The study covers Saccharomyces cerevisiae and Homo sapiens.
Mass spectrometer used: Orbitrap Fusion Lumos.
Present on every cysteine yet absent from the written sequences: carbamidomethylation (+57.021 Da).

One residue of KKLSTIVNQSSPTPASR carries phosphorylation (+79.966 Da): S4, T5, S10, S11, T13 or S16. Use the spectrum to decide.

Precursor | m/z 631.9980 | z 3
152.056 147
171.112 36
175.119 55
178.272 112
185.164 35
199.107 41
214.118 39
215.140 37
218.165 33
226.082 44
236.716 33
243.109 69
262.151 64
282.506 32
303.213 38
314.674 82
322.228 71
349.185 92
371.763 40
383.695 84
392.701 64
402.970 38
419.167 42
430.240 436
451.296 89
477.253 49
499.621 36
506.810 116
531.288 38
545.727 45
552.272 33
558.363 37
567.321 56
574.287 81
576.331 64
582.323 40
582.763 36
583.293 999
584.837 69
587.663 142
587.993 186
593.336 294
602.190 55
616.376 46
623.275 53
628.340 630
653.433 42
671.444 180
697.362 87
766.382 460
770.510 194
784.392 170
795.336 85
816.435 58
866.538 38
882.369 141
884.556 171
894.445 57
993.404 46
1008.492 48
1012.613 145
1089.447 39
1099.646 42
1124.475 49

The site turns out to be S11: KKLSTIVNQSS(ph)PTPASR. y_7 at 795.336 and b_10 at 1099.646: consistent with S11, not with S10. It is S11, and not T13, that fits y_6++ at 314.674, y_5 at 531.288 and y_6 at 628.340. Placement on S11 fits y_6++ at 314.674, y_4 at 430.240 and y_6 at 628.340; placement on S16 does not.

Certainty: secure
Peaks accounted for:
y_1	175.119
y_2	262.151
y_4	430.240
y_5	531.288
y_6	628.340
y_6++	314.674
y_7	795.336
y_8	882.369
y_10	1124.475
b_5	558.363
b_6	671.444
b_7	770.510
b_8	884.556
b_9	1012.613
b_9++	506.810
b_10	1099.646
y_7-H3PO4	697.362
y_7-H3PO4++	349.185
y_8-H3PO4	784.392
y_8-H3PO4++	392.701
y_9-NH3	993.404
b_6-H2O	653.433
b_8-H2O	866.538
b_11-H3PO4++	584.837
int. PT-CO	171.112
int. PT	199.107
int. VN	214.118
int. TI	215.140
int. NQ	243.109